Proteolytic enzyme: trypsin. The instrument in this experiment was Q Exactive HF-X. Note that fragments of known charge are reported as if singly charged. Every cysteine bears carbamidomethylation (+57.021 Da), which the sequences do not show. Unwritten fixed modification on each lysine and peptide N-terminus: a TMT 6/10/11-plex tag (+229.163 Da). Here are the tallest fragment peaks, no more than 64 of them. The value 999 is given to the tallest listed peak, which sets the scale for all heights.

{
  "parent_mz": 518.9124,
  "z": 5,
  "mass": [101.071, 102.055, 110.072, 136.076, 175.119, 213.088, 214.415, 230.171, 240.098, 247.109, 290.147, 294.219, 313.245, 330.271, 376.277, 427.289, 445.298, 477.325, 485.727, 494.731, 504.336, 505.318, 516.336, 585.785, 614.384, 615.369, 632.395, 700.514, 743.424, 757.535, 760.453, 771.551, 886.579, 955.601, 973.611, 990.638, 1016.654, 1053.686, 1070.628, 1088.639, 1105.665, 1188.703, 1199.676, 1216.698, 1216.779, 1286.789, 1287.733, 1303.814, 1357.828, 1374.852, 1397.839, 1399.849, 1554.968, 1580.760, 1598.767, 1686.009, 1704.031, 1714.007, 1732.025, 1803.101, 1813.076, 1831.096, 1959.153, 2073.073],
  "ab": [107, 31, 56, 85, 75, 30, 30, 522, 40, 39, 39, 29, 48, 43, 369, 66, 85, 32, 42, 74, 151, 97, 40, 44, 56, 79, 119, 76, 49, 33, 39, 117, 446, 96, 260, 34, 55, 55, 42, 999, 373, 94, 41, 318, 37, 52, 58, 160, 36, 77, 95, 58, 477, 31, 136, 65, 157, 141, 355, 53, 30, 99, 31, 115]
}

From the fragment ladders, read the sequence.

Since the precursor at m/z 518.9124 has charge 5+, its neutral mass is 2589.526 Da.

In the y series, reading runs from the C-terminus and begins at water plus a proton (19.018):
y1 376.277: +357.259 = K(+229.16)
y2 504.336: +128.059 = Q
y3 632.395: +128.059 = Q
y4 760.453: +128.058 = Q
y6 1216.779: +456.326 = a gap (could be K(+229.16) + V, in either order)
y7 1303.814: +87.035 = S
y8 1374.852: +71.038 = A
How far from the last y ion to MH+? 1215.68 = a gap, not read here

Beginning at a proton (1.007), read the b ions from the N-terminus:
b2 700.514: +699.507 = a gap (could be K(+229.16) + L/I, after taking off the terminal +229.16, in either order)
b3 771.551: +71.037 = A
b4 886.579: +115.028 = D
b5 973.611: +87.032 = S
b6 1088.639: +115.028 = D
b7 1216.698: +128.059 = Q
b8 1287.733: +71.035 = A
b10 1732.025: +444.292 = a gap (could be K(+229.16) + S, in either order)
b11 1831.096: +99.071 = V
b12 1959.153: +128.057 = Q
Delta mass, final b ion to full peptide (MH+ minus water): 613.37 = a gap, not read here

From b 1732.025, y 1216.779 and the neutral mass: 357.26 = K(+229.16)

Reading, N- to C-terminus: [699.507 Da]ADSDQASKVQQQK (unresolved stretches are given as masses).

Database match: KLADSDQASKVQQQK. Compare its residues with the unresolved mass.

Gap 699.507 -> [+229.1629]-K[+229.1629]L (699.505)
The whole peptide comes to 2589.526 Da, against 2589.526 measured.

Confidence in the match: very high, 99%
Fragment annotation: 1088.639 [b6], 230.171 [intact tag], 886.579 [b4], 376.277 [y1], 1732.025 [b10], 1216.698 [b7], 973.611 [b5], 1303.814 [y7], 1704.031 [a10], 504.336 [y2], 1714.007 [b10-H2O], 632.395 [y3], 771.551 [b3], 101.071 [imm Q], 1831.096 [b11], 955.601 [b5-H2O], 1188.703 [a7], 445.298 [internal SK], 615.369 [y3-NH3], 1374.852 [y8], 700.514 [b2], 427.289 [internal SK-H2O], 1287.733 [b8], 614.384 [y3-H2O], 1803.101 [a11], 1286.789 [y7-NH3], 743.424 [y4-NH3], 1070.628 [b6-H2O], 1199.676 [b7-NH3], 516.336 [internal ASK], 760.453 [y4], 1216.779 [y6], 1357.828 [y8-NH3], 1959.153 [b12], 1813.076 [b11-H2O], 294.219 [b1^2]